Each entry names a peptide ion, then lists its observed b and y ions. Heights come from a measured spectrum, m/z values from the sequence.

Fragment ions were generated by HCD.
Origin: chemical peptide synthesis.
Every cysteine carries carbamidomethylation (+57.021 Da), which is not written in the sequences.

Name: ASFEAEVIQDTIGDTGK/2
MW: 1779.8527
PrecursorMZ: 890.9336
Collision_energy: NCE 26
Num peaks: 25
147.113 2 y1
204.134 9 y2
305.182 15 y3
306.145 5 b3
420.209 11 y4
435.187 25 b4
477.230 36 y5
506.225 16 b5
590.314 8 y6
635.267 33 b6
691.362 16 y7
734.336 40 b7
806.389 36 y8
811.899 5 y15++
847.420 17 b8
934.448 67 y9
975.478 4 b9
1047.532 100 y10
1090.505 3 b10
1146.600 51 y11
1191.553 3 b11
1275.643 32 y12
1346.680 25 y13
1361.658 1 b13
1475.722 5 y14

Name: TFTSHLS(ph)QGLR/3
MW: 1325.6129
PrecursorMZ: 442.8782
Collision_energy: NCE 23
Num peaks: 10
175.119 3 y1
249.123 17 b2
437.203 19 b4
445.716 13 y7++
473.283 2 y4
489.232 10 y8++
539.756 100 y9++
613.290 22 y10++
640.281 4 y5
753.365 2 y6

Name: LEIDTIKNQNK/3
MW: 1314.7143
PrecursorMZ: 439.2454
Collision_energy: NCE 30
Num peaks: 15
147.113 40 y1
243.134 88 b2
261.156 31 y2
316.180 6 y5++
356.218 9 b3
372.722 8 y6++
389.214 29 y3
423.246 9 y7++
471.245 8 b4
528.290 9 b9++
572.293 19 b5
631.352 100 y5
744.436 22 y6
845.484 21 y7
960.511 46 y8

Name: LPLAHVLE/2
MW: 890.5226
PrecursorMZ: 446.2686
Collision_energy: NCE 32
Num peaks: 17
148.060 41 y1
211.144 18 b2
261.145 48 y2
266.666 5 b5++
316.200 31 b6++
324.228 2 b3
360.213 3 y3
372.742 1 b7++
389.727 100 y7++
395.265 3 b4
497.272 16 y4
532.324 36 b5
568.309 21 y5
631.393 60 b6
681.393 28 y6
744.477 3 b7
778.446 44 y7

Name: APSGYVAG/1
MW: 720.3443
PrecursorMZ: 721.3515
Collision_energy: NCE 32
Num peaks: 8
169.097 17 b2
246.145 6 y3
256.129 14 b3
313.151 32 b4
476.214 91 b5
575.282 100 b6
646.320 23 b7
650.314 15 y7

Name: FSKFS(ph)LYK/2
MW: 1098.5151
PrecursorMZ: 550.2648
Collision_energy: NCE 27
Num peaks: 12
147.113 100 y1
235.108 54 b2
310.176 36 y2
363.203 15 b3
423.260 21 y3
433.215 46 y6++
476.731 80 y7++
510.271 37 b4
590.259 17 y4
737.327 33 y5
865.422 64 y6
952.454 68 y7

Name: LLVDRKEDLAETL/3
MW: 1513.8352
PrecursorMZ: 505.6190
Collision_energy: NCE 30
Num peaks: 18
132.102 100 y1
227.175 77 b2
233.150 55 y2
326.244 4 b3
362.192 1 y3
441.271 4 b4
485.272 13 b8++
541.814 6 b9++
577.332 16 b10++
595.307 2 y10++
641.854 44 b11++
644.841 21 y11++
692.378 41 b12++
701.383 9 y12++
854.509 3 b7
969.536 8 b8
1082.620 3 b9
1153.658 2 b10

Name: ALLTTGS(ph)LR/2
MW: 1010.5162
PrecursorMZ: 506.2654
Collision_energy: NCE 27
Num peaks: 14
175.119 7 y1
185.128 86 b2
288.203 10 y2
298.213 21 b3
307.139 1 y5++
357.663 3 y6++
399.260 11 b4
414.205 6 y7++
455.201 2 y3
470.747 1 y8++
512.223 11 y4
613.271 53 y5
714.318 100 y6
827.402 60 y7

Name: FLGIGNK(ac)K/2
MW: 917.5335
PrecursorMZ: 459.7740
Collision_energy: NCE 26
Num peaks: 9
261.160 20 b2
317.218 3 y2
318.181 12 b3
386.240 4 y7++
431.261 3 y3
488.283 26 y4
601.367 6 y5
658.388 100 y6
771.472 9 y7

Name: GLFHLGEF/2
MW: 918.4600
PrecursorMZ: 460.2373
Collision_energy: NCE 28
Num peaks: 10
166.086 100 y1
171.113 21 b2
377.698 2 b7++
455.240 25 b4
465.234 5 y4
568.324 19 b5
602.293 9 y5
625.346 27 b6
749.362 58 y6
754.388 75 b7

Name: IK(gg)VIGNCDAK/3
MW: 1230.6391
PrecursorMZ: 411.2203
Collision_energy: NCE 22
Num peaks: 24
147.113 5 y1
178.618 1 b2++
218.150 16 y2
228.152 3 b3++
247.107 6 y4++
284.694 2 b4++
304.129 6 y5++
332.640 7 y6++
333.177 9 y3
356.229 18 b2
389.182 6 y7++
438.716 3 y8++
450.242 1 b7++
455.298 51 b3
493.208 31 y4
507.755 1 b8++
559.785 16 y9++
568.382 11 b4
607.250 25 y5
625.403 13 b5
664.272 100 y6
739.446 4 b6
777.356 16 y7
876.424 5 y8